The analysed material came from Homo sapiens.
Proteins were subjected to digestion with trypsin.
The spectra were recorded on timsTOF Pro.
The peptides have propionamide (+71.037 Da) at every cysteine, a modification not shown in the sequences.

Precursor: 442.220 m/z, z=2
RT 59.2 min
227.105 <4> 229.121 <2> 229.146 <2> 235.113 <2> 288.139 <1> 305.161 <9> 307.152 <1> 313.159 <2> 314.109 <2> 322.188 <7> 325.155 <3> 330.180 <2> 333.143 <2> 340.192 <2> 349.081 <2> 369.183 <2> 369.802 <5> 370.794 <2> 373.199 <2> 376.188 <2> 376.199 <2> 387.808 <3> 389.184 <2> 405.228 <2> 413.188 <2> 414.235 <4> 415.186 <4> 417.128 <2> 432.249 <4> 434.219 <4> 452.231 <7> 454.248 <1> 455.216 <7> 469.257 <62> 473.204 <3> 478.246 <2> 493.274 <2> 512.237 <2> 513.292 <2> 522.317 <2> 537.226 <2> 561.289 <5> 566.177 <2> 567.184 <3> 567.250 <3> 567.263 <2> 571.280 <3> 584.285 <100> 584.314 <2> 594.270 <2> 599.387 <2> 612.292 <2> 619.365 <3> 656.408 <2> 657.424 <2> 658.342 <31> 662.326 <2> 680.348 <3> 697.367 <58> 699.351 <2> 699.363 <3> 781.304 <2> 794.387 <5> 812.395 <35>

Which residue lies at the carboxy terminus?
R = arginine.

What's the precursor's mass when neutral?
882.425 Da, calculated as (m/z − 1.00728) × 2.

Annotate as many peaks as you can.
y4: 584.29
y3: 469.26
y5: 697.37
y6: 812.40
y2-NH3: 305.16
y2: 322.19
y3-NH3: 452.23
y6-H2O: 794.39
b4: 415.19
y5-NH3: 680.35
internal LDF: 376.19

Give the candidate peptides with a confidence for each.
ADLDFFR (firm, 99%)

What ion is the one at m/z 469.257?
The ion y3 accounts for m/z 469.257: the last 3 residues (FFR), charge 1+.

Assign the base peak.
For m/z 584.285, the assignment is y4: the last 4 residues (DFFR), charge 1+.

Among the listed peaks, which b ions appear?
b4.

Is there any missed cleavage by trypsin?
Zero.